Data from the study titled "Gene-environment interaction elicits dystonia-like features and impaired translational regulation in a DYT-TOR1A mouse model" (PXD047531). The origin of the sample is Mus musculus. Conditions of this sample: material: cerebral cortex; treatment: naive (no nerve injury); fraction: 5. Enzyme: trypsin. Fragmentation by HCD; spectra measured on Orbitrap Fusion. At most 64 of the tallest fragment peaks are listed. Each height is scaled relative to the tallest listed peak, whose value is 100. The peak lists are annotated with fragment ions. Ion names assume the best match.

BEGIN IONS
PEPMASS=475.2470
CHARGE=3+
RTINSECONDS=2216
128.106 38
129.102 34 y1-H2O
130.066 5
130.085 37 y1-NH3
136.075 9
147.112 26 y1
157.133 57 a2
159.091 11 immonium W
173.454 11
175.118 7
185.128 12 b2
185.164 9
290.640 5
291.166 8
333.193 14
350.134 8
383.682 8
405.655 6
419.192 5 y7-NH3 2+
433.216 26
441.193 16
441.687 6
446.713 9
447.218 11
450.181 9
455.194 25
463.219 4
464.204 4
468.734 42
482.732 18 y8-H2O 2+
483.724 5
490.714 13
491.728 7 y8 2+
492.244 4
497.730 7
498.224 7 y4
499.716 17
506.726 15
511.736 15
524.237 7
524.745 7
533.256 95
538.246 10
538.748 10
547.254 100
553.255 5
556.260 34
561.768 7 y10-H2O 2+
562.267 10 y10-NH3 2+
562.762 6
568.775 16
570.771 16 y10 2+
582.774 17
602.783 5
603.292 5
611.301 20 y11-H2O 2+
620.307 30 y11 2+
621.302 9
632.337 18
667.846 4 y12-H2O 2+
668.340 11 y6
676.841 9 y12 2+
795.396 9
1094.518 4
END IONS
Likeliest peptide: ALVSAQWVAEALK, carrying a calcium ion in place of two protons (+37.947 Da) at an undetermined site
Estimated confidence: 90%
Species: Mus musculus | Neutral mass: 1422.719 Da